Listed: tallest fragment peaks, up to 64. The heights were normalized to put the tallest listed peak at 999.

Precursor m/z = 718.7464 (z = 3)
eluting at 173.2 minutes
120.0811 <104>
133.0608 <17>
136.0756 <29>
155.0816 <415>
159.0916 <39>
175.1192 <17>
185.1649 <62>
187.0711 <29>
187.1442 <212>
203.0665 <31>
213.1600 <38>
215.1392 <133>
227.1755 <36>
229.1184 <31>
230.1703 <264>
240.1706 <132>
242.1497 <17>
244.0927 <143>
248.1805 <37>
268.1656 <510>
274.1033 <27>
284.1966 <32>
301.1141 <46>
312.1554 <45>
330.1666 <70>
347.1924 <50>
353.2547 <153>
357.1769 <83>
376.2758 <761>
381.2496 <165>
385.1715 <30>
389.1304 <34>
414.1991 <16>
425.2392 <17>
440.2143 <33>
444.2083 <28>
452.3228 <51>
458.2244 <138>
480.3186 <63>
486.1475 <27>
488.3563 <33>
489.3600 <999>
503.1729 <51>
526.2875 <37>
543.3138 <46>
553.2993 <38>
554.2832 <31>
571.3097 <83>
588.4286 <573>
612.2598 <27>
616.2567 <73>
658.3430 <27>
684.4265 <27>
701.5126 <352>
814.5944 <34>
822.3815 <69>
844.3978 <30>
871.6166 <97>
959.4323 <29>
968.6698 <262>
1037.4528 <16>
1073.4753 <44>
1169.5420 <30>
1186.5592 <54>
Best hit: TLDQISDADNIPGLLVLK[TMT6plex]
ID confidence: 0.99
Alternatives: none close
PTMs: a TMT 6/10/11-plex tag on K18
Monoisotopic mass: 2153.2146 Da
Protein match: Superkiller complex protein 3 (SKIC3, Q6PGP7)
Residues: 375-392
Order not fixed by the main ion series: T1-L2, D7-A8
Fragment assignments:
- y1+, 376.2758
- y2+, 489.3600
- y3+, 588.4286
- y4+, 701.5126
- y5+, 814.5944
- y6+, 871.6166
- y7+, 968.6698
- b2+, 215.1392
- b3+, 330.1666
- b4+, 458.2244
- b5+, 571.3097
- b6+, 658.3430
- b8+, 844.3978
- b9+, 959.4323
- b10+, 1073.4753
- b11+, 1186.5592
- b3-H2O+, 312.1554
- b4-H2O+, 440.2143
- b5-H2O+, 553.2993
- b5-NH3+, 554.2832
- b11-NH3+, 1169.5420
- a2+, 187.1442
- a5+, 543.3138
- internal PG, 155.0816
- internal LV-CO, 185.1649
- internal DA, 187.0711
- internal SD, 203.0665
- internal LV, 213.1600
- internal LL, 227.1755
- internal LD, 229.1184
- internal QI, 242.1497
- internal DQ, 244.0927
- internal IPG, 268.1656
- internal SDA, 274.1033
- internal GLL, 284.1966
- internal ADN, 301.1141
- internal LDQ, 357.1769
- internal IPGL, 381.2496
- internal SDAD, 389.1304
- internal ADNI, 414.1991
- internal DQIS, 444.2083
- internal PGLLV, 480.3186
- tag ion, 230.1703

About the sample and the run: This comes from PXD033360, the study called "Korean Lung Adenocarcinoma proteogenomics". Material from Homo sapiens was analysed. Conditions of this sample: material: lung tissue; clinical group: never-smoker lung adenocarcinoma without EGFR or ALK alteration; extract: tryptic peptides, high-pH reversed-phase fraction, global proteome; fraction: 13. Enzyme used for proteolysis: trypsin. The spectra come from Q Exactive, and fragmentation was by HCD.